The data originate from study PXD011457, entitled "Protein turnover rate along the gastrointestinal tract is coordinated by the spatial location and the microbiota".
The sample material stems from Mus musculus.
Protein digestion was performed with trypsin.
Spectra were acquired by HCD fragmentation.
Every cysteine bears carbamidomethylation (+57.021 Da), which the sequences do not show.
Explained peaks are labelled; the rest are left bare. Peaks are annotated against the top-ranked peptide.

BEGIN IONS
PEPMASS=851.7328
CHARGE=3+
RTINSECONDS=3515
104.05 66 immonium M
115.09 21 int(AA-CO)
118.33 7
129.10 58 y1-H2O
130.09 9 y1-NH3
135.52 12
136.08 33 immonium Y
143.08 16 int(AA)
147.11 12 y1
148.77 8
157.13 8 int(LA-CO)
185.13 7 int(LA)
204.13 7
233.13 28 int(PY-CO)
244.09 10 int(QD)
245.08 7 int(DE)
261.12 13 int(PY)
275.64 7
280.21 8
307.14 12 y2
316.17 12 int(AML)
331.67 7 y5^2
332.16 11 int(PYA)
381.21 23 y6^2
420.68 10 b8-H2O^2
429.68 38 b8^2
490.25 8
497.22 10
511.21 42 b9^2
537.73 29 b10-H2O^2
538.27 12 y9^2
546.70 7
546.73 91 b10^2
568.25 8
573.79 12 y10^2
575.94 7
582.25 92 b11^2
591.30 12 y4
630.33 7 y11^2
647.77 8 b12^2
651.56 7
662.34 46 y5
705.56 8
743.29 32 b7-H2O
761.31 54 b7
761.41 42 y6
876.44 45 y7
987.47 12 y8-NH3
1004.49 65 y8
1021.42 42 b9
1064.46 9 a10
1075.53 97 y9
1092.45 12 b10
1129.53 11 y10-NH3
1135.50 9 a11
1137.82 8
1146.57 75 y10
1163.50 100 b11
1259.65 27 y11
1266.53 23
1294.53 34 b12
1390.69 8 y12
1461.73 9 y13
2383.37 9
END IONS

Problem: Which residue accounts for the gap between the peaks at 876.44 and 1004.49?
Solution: The two peaks differ by 128.05; this matches glutamine (Q), residue mass 128.06.

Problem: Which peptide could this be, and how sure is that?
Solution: ADRDESSPYAAMLAAQDVAQRCK
Match probability: 0.99
Close rivals: n/a

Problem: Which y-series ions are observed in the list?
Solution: y1, y2, y4, y5, y6, y7, y8, y9, y10, y11, y12 and y13.

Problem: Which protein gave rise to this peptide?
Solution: Small ribosomal subunit protein uS11 (Rps14, P62264), residues 64 to 86.

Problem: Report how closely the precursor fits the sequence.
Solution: Calculated m/z 851.7322 implies an error of +0.7 ppm.